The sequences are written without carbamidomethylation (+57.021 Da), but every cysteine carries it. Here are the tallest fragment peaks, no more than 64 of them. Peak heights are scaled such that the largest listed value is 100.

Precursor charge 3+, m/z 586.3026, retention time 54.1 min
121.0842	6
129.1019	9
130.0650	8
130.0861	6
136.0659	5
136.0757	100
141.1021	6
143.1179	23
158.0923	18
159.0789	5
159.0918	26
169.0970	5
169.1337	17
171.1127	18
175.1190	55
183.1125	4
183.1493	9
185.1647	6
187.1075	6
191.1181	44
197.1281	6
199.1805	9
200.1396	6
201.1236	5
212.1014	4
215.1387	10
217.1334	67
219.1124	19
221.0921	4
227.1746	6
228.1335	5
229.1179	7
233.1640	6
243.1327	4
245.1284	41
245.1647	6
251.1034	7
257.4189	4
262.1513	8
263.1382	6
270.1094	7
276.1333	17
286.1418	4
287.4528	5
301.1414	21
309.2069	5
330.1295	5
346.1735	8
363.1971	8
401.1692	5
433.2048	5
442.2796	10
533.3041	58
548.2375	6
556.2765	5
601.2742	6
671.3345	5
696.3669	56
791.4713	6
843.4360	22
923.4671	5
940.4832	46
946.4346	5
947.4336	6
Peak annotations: y1 (175.1190) | y2 (262.1513) | y3 (363.1971) | y5 (533.3041) | y6 (696.3669) | y7 (843.4360) | y8 (940.4832) | b2 (219.1124) | b3 (276.1333) | y1-NH3 (158.0923) | y3-NH3 (346.1735) | y8-NH3 (923.4671) | a2 (191.1181) | internal GL-CO (143.1179) | internal VP-CO (169.1337) | internal GL (171.1127) | internal VP (197.1281) | internal LD-CO (201.1236) | internal LT (215.1387) | internal PF-CO (217.1334) | internal YG (221.0921) | internal LD (229.1179) | internal PF (245.1284) | internal GLD (286.1418) | internal DDV (330.1295) | internal GLDD (401.1692) | internal FGLD (433.2048) | imm(Y) (136.0757)
Candidate: AFGLDDVVPFYGLTSR (very high, 99%)
Modifications: none; Monoisotopic mass: 1755.8832 Da; Observed mass: 1755.886 Da

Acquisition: Experimental condition: organism: bioreactor microbial community (Methylocystis, Pseudoxanthomonas, Meiothermus); treatment: methane with selenate as electron acceptor. Protease used: trypsin. The peptide ions were fragmented by HCD; the mass spectrometer was Q Exactive Plus.